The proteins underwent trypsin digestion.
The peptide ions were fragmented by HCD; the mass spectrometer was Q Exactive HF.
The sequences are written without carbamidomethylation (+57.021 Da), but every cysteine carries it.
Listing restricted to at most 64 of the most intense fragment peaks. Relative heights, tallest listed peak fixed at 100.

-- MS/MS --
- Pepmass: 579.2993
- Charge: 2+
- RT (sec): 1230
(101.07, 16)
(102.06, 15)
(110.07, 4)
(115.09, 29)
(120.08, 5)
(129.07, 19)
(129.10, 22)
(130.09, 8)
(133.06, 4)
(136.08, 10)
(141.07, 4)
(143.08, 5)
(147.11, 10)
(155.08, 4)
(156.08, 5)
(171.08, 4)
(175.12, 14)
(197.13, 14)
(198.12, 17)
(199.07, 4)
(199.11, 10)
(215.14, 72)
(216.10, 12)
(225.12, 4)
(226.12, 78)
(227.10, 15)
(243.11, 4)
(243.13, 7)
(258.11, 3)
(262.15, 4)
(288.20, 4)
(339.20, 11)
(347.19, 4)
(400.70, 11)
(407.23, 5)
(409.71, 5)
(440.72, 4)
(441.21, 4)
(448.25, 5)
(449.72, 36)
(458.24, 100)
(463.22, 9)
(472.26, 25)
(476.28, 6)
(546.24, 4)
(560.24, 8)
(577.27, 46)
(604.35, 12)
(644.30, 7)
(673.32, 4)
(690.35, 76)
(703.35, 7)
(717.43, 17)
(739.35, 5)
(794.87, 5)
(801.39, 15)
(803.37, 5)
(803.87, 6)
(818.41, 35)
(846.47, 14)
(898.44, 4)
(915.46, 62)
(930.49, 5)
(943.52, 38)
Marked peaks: y1 175.12 | y2 262.15 | y4 463.22 | y5 577.27 | y6 690.35 | y7 818.41 | y7++ 409.71 | y8 915.46 | y8++ 458.24 | b2 243.13 | y5-NH3 560.24 | y6-NH3 673.32 | y7-NH3 801.39 | y7-H2O++ 400.70 | y8-NH3 898.44 | y8-NH3++ 449.72 | b2-H2O 225.12 | a1 102.06 | a2 215.14 | int PQ-CO 198.12 | int PQ 226.12 | int LPQ 339.20 | immonium Q 101.07
Candidates:
- ELPQINSNSR [99%]
Formula: C47H80N16O18
Theoretical neutral mass: 1156.5836 Da
Mass error: +0.3 ppm
Intensity explained: 63%
Bonds covered: 7 of 9
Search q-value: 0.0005